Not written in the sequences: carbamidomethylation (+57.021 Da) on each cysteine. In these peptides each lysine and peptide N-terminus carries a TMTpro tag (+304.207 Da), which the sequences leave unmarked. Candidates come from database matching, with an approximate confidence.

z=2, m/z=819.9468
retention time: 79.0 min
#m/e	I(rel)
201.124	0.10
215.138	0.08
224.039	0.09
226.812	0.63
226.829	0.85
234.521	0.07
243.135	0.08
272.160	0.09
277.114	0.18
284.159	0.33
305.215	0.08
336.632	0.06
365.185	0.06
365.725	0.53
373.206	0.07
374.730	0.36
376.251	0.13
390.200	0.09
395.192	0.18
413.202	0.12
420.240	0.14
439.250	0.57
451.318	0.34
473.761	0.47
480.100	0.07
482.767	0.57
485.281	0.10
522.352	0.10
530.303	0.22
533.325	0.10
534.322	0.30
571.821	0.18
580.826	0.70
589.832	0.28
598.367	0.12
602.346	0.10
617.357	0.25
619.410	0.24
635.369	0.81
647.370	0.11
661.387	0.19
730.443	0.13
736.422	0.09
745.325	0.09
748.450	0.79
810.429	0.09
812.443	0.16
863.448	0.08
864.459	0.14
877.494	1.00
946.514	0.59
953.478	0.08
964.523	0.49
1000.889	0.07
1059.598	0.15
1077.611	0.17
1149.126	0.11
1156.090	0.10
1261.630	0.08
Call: ASATIESLTALSGN
Confidence: secure, 99%
Other possibilities: none
Mods: only the fixed ones; Precursor error: -0.4 ppm; Share of listed intensity explained: 37%; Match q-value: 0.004; Source protein: Uncharacterized protein (Bd2005, Q6MLK3); Protein's organism: Bdellovibrio bacteriovorus; Measured neutral mass: 1637.879 Da; Residues the ladder does not order: S2-A3, T9-A10, S12-N14
What each peak is:
877.494  b6
635.369  b4
748.450  b5
946.514  b7-H2O
964.523  b7
534.322  b3
617.357  b4-H2O
277.114  y3
1077.611  b8
1059.598  b8-H2O
376.251  b1
730.443  b5-H2O
390.200  y4
272.160  int. ALS
305.215  intact tag
373.206  int. SATI

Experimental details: Digestion was done with trypsin. Note that the instrument was Orbitrap Fusion Lumos.